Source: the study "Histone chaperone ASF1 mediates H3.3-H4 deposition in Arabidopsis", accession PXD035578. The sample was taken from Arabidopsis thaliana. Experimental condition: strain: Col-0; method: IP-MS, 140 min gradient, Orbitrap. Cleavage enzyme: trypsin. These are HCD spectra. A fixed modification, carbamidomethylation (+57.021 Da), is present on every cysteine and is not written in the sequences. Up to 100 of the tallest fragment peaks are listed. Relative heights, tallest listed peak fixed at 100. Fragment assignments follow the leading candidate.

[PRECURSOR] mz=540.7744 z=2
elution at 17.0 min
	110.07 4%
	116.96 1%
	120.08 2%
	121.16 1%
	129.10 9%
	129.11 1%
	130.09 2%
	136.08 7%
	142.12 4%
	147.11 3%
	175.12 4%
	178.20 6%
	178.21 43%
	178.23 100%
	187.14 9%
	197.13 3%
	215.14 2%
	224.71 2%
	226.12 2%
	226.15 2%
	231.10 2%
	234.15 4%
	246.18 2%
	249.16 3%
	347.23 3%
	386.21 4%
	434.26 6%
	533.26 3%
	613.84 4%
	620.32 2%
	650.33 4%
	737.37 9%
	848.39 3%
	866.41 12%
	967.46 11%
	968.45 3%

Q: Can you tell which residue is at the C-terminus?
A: Lysine, K.

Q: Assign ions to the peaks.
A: {"y1-18": 129.10, "y1-17": 130.09, "y1": 147.11, "a2": 187.14, "b2-18": 197.13, "b2": 215.14, "y2": 234.15, "y3": 347.23, "y4": 434.26, "y6": 650.33, "y7": 737.37, "y8-18": 848.39, "y8": 866.41, "y9": 967.46}

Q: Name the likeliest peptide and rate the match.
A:
  ITESSESLSK: 0.99

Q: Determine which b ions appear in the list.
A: b2.